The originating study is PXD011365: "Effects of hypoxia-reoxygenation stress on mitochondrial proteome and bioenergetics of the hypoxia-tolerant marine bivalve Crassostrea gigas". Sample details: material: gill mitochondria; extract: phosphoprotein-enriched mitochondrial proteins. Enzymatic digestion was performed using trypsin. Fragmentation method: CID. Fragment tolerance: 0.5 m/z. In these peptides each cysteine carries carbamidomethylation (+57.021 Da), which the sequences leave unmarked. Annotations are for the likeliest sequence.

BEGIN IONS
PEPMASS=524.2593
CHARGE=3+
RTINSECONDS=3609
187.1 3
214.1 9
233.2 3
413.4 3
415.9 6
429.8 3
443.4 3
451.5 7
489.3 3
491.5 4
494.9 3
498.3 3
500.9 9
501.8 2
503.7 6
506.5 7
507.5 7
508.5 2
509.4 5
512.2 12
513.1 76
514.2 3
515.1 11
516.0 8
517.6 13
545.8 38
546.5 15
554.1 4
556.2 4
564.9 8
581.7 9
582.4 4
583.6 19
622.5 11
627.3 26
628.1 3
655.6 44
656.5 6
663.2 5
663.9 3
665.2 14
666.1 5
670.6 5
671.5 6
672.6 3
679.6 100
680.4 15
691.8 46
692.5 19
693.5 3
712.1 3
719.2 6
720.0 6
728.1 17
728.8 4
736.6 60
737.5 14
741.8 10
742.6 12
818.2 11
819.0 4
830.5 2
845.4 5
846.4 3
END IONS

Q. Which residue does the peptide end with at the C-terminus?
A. Arginine (R).

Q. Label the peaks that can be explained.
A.
ion	m/z
b2	214.1
y8^2+	500.9
y10^2+	622.5
y11^2+	679.6
y12^2+	736.6
y6	830.5

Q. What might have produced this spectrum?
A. VNNDQVAFEELHR
Conf.: confident

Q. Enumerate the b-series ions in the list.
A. b2.

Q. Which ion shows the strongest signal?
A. The identity of the m/z 679.6 peak is y11^2+: the last 11 residues (NDQVAFEELHR), charge 2+.